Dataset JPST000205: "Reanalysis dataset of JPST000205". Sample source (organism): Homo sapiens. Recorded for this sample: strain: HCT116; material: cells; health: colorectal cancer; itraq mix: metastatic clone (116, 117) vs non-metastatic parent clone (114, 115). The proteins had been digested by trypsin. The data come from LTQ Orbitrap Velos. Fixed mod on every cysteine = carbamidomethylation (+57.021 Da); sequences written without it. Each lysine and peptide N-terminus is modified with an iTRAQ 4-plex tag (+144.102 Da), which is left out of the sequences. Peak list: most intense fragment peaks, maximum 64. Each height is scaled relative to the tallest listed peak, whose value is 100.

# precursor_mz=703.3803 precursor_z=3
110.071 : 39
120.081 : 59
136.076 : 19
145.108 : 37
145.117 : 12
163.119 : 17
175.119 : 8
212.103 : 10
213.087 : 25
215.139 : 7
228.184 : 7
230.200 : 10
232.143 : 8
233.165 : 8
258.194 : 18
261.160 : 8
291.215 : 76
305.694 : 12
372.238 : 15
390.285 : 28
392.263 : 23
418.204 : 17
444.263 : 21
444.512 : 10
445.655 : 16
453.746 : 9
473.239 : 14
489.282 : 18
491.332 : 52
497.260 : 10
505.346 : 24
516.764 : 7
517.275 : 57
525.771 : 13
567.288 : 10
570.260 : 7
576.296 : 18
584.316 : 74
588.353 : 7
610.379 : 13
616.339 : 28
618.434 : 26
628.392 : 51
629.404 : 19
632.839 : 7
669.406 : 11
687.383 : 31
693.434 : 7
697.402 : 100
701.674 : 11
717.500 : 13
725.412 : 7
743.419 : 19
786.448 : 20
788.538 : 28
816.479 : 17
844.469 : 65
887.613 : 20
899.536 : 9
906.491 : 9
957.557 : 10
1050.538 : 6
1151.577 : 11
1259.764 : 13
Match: LNPDLFITGSYDHTVK - 99%
Mods: only the fixed ones | Theoretical neutral mass: 2107.1193 Da | Matched intensity: 69% | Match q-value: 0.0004 | Protein's organism: Homo sapiens | Measured neutral mass: 2107.119 Da | Order not fixed by the main ion series: P3-D4
What each peak is:
110.071 : 39 = H immonium
120.081 : 59 = F immonium
136.076 : 19 = Y immonium
145.108 : 37 = whole tag
145.117 : 12 = ?
163.119 : 17 = ?
175.119 : 8 = ?
212.103 : 10 = NP internal
213.087 : 25 = PD internal
215.139 : 7 = IT internal
228.184 : 7 = ?
230.200 : 10 = a1
232.143 : 8 = ?
233.165 : 8 = LF-CO internal
258.194 : 18 = b1
261.160 : 8 = LF internal
291.215 : 76 = y1
305.694 : 12 = y4-H2O++
372.238 : 15 = b2
390.285 : 28 = y2
392.263 : 23 = ?
418.204 : 17 = ?
444.263 : 21 = ?
444.512 : 10 = ?
445.655 : 16 = ?
453.746 : 9 = y6++
473.239 : 14 = PDLF internal
489.282 : 18 = ?
491.332 : 52 = y3
497.260 : 10 = y7++
505.346 : 24 = ?
516.764 : 7 = y8-H2O++
517.275 : 57 = ?
525.771 : 13 = y8++
567.288 : 10 = b4-NH3
570.260 : 7 = ?
576.296 : 18 = y9++
584.316 : 74 = b4
588.353 : 7 = ?
610.379 : 13 = y4-H2O
616.339 : 28 = ?
618.434 : 26 = ?
628.392 : 51 = y4
629.404 : 19 = y4 13C
632.839 : 7 = y10++
669.406 : 11 = a5
687.383 : 31 = PDLFIT internal
693.434 : 7 = ?
697.402 : 100 = b5
701.674 : 11 = ?
717.500 : 13 = ?
725.412 : 7 = y5-H2O
743.419 : 19 = y5
786.448 : 20 = ?
788.538 : 28 = ?
816.479 : 17 = a6
844.469 : 65 = b6
887.613 : 20 = ?
899.536 : 9 = ?
906.491 : 9 = y6
957.557 : 10 = b7
1050.538 : 6 = y8
1151.577 : 11 = y9
1259.764 : 13 = ?